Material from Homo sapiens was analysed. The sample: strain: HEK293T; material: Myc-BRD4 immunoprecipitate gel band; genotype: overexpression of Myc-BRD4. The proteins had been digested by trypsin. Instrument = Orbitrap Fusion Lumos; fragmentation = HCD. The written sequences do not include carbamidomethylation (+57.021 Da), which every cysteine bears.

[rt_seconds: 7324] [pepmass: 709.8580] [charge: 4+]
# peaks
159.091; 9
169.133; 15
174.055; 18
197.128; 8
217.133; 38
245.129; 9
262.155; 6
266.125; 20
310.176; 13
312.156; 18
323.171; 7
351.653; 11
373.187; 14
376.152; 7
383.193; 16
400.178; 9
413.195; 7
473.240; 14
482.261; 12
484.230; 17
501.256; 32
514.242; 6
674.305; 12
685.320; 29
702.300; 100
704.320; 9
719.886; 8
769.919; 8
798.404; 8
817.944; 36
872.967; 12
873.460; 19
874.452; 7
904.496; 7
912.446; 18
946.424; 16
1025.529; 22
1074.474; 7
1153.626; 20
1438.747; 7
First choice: HQFAW[+31.9898]PFQQPVDAVKLNLPDYYK
Confidence: very likely, 90%
Lower-ranked matches: none found
Modifications: dioxidation on W5 | Elemental formula: C135H190N32O36 | Calculated mass: 2835.4021 Da | Precursor error: +0.3 ppm | Matched intensity: 84% | Cleavages seen: 16 of 22 | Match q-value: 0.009 | Neutral mass: 2835.403 Da | Order not shown by the fragments: H1-Q2, P10-V11, D12-V14, P19-D20, Y22-K23
What each peak is: 159.091: imm. W, 169.133: internal PV-CO, 197.128: internal PV, 217.133: internal PF-CO, 245.129: internal PF, 266.125: b2, 310.176: y2, 312.156: internal PVD, 351.653: b5++, 373.187: internal PFQ, 376.152: internal PDY, 383.193: internal PVDA, 400.178: b6++, 413.195: b3, 473.240: y3, 482.261: internal PVDAV, 484.230: b4, 674.305: a5, 685.320: y5, 702.300: b5, 719.886: y12++, 798.404: y6, 817.944: y14++, 872.967: y15-H2O++, 873.460: y15-NH3++, 912.446: y7, 946.424: b7, 1025.529: y8, 1074.474: b8, 1153.626: y9, 1438.747: y12